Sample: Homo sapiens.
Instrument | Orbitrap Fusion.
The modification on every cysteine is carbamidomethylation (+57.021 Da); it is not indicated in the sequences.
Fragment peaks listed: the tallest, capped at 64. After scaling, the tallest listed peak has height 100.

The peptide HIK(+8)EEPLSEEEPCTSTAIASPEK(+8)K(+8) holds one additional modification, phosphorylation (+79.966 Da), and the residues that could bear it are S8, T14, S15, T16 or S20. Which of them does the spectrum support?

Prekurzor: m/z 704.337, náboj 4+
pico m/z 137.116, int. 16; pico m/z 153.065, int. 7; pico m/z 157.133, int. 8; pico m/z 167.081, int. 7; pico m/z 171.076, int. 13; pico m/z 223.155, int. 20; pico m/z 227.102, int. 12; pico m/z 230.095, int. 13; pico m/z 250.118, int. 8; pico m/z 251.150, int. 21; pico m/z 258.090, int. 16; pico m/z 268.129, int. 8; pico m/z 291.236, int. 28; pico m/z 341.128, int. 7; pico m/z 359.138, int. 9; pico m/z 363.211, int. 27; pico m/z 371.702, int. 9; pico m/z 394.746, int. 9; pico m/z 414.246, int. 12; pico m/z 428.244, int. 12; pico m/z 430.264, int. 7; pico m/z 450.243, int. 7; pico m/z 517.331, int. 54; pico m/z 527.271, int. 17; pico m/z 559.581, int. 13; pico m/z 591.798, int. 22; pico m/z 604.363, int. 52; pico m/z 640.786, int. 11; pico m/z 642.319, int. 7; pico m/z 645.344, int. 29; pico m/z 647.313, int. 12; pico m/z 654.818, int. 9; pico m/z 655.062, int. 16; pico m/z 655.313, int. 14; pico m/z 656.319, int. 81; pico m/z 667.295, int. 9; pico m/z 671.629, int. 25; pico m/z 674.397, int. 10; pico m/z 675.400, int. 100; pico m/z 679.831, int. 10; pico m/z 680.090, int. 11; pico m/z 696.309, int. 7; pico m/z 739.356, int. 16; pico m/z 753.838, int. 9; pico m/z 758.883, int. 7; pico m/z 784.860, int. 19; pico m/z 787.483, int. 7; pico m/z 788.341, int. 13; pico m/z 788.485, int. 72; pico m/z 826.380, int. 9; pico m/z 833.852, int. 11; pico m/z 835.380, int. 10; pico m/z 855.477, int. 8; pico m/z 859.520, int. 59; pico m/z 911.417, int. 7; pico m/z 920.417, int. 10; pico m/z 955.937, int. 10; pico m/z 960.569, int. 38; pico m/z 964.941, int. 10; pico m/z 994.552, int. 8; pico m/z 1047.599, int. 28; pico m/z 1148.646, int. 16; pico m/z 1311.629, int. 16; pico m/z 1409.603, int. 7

The modified residue is S8: HIK(+8)EEPLS(ph)EEEPCTSTAIASPEK(+8)K(+8). Judged by b10 2+ at 640.786, b13 2+ at 833.852 and y11 at 1148.646, the fit is to S8 and not to T14. The ions b10 2+ at 640.786, y10 at 1047.599 and y11 at 1148.646 fit S8 and not S15. On the basis of y9 at 960.569, y10 at 1047.599 and y11 at 1148.646, the site that fits is S8, not T16.

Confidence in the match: 99%
Ions assigned: y6 675.400, b11-H3PO4 2+ 656.319, y7 788.485, y8 859.520, y4 517.331, y5 604.363, y9 960.569, b5 645.344, y10 1047.599, y2 291.236, int(PEK(+8)) 363.211, b10-H3PO4 2+ 591.798, b2 251.150, a2 223.155, b13-H3PO4 2+ 784.860, b9-H3PO4 2+ 527.271, y11 1148.646, int(PC) 258.090, b11-H3PO4 1311.629, y1-H2O 137.116, int(PC-CO) 230.095, int(EP) 227.102, b7 2+ 428.244, b10 2+ 640.786, b13 2+ 833.852, b17-H3PO4 2+ 964.941, b14-H3PO4 2+ 835.380, int(PCT) 359.138, b12 2+ 753.838, b6 2+ 371.702, y7 2+ 394.746, b7 855.477, int(SPEK(+8)) 450.243, b11 1409.603, y8 2+ 430.264, int(PCT-H2O) 341.128, y14-H2O 2+ 758.883